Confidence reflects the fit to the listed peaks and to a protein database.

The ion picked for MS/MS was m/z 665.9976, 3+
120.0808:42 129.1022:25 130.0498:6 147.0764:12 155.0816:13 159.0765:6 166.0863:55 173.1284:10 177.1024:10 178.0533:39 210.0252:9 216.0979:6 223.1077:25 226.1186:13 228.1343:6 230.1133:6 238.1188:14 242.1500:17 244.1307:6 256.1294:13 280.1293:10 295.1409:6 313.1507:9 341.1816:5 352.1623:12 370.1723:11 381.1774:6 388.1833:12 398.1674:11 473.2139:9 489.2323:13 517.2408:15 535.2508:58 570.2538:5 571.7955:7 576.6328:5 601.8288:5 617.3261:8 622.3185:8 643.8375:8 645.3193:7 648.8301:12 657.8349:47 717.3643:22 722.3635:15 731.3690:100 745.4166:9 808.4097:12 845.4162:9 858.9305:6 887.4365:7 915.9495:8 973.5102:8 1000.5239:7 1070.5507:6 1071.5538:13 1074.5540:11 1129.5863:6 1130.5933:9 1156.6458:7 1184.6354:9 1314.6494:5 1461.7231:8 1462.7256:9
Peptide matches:
  SGDKTKKPGAGDTAFPGTGGF (confidence 99%)
Modified residues: none; Chemical formula: C87H134N24O30; Monoisotopic mass: 1994.9698 Da; Mass error: +0.6 ppm; Intensity explained: 65%; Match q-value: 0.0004; Neutral mass: 1994.971 Da
What each peak is:
120.0808 42 F immonium
129.1022 25 unassigned
130.0498 6 unassigned
147.0764 12 unassigned
155.0816 13 PG internal
159.0765 6 GT internal
166.0863 55 y1
173.1284 10 unassigned
177.1024 10 unassigned
178.0533 39 unassigned
210.0252 9 unassigned
216.0979 6 GTG internal
223.1077 25 y2
226.1186 13 PGA internal
228.1343 6 unassigned
230.1133 6 unassigned
238.1188 14 PGT-H2O internal
242.1500 17 unassigned
244.1307 6 DK internal
256.1294 13 PGT internal
280.1293 10 y3
295.1409 6 unassigned
313.1507 9 PGTG internal
341.1816 5 unassigned
352.1623 12 unassigned
370.1723 11 b4-H2O
381.1774 6 y4
388.1833 12 b4
398.1674 11 PGAGD internal
473.2139 9 unassigned
489.2323 13 b5
517.2408 15 y6-H2O
535.2508 58 y6
570.2538 5 unassigned
571.7955 7 b12²⁺
576.6328 5 unassigned
601.8288 5 unassigned
617.3261 8 b6
622.3185 8 b13²⁺
643.8375 8 unassigned
645.3193 7 unassigned
648.8301 12 b14-H2O²⁺
657.8349 47 b14²⁺
717.3643 22 unassigned
722.3635 15 b15-H2O²⁺
731.3690 100 b15²⁺
745.4166 9 b7
808.4097 12 b17²⁺
845.4162 9 unassigned
858.9305 6 b18²⁺
887.4365 7 b19²⁺
915.9495 8 b20²⁺
973.5102 8 unassigned
1000.5239 7 unassigned
1070.5507 6 unassigned
1071.5538 13 unassigned
1074.5540 11 unassigned
1129.5863 6 unassigned
1130.5933 9 unassigned
1156.6458 7 unassigned
1184.6354 9 unassigned
1314.6494 5 unassigned
1461.7231 8 b15
1462.7256 9 b15+i

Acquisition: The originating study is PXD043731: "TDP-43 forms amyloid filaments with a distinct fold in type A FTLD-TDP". organism=Homo sapiens. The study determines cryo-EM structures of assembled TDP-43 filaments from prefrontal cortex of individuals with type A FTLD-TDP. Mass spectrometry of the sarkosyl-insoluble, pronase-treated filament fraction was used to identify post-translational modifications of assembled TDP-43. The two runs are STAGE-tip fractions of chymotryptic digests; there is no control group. Protease: chymotrypsin. MS instrument: Orbitrap Eclipse | fragmentation: HCD.